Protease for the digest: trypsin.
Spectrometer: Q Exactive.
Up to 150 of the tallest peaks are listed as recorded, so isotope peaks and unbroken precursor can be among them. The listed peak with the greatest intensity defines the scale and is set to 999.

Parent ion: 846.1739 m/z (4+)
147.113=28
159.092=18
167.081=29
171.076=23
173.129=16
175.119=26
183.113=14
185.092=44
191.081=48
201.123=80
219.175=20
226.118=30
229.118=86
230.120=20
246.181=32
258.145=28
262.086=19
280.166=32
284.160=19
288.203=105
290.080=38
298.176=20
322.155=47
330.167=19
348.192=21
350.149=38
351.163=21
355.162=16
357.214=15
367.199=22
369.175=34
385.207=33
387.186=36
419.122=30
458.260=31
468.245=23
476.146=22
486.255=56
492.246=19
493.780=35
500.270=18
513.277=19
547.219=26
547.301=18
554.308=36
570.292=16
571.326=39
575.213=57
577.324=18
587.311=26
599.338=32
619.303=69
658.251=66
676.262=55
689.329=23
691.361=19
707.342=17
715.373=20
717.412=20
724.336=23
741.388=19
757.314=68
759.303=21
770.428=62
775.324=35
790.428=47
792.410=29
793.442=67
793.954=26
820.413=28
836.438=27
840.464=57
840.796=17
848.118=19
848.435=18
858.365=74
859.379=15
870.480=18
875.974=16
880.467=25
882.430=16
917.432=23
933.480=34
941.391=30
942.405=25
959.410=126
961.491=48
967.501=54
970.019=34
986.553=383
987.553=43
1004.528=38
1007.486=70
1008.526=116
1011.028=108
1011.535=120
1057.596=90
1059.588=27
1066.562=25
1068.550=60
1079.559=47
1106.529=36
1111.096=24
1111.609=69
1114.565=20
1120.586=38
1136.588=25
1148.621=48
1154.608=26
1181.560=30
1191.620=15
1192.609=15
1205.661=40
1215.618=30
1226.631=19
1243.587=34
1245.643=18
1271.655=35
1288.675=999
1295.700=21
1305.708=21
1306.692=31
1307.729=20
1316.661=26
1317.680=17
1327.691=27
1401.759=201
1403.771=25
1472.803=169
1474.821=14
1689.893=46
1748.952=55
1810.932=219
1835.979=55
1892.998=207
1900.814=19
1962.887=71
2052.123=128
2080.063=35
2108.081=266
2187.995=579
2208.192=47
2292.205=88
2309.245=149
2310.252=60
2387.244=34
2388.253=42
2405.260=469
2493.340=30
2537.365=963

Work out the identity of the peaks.
- y1 +R, 175.12
- y2 +L, 288.20
- y4 +HE, 554.31
- y5 +H, 691.36
- y6 +T, 792.41
- y9 +LTN, 1120.59
- y10 +A, 1191.62
- y11 +P, 1288.68
- y12 +L, 1401.76
- y13 +A, 1472.80
- y14 2+ +L, 793.44
- y15 +Y, 1748.95
- y16 +S, 1835.98
- y17 +G, 1893.00
- y19 2+ +GA, 1011.03
- y20 +S, 2108.08
- y21 2+ +L, 1111.10
- y22 2+ +S, 1154.61
- y23 +P, 2405.26
- b2 +C(cam)E, 290.08
- b3 +E, 419.12
- b4 +G, 476.15
- b5 +V, 575.21
- b6 +T, 676.26
- b7 +V, 775.32
- y10-H2O 2+, 587.31
- y11-NH3, 1271.66
- y23-H2O, 2387.24
- b6-H2O, 658.25
- b7-H2O, 757.31
- b8-H2O, 858.37
- b9-H2O, 959.41
- b20-H2O, 1962.89
- a2, 262.09
- a5, 547.22
- PS-H2O internal, 167.08
- VT-CO internal, 173.13
- VT-H2O internal, 183.11
- PS internal, 185.09
- VT internal, 201.12
- GVT internal, 258.15
- PSL-H2O internal, 280.17
- PSL internal, 298.18
- YLA internal, 348.19
- GVTV internal, 357.21
- PSLS internal, 385.21
- EGVT internal, 387.19
- y19 2+ 13C, 1011.54
- y23-H2O 13C, 2388.25

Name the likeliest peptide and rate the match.
* C(cam)EEGVTVTTPSLSGAGSYLALPALTNTHHELR, near certain

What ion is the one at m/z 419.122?
mz=419.122; ion=b3; description=the first 3 residues (CEE), charge 1+

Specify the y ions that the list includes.
y1, y2, y4, y5, y6, y9, y10, y11, y12, y13, y14, y15, y16, y17, y19, y20, y21, y22 and y23.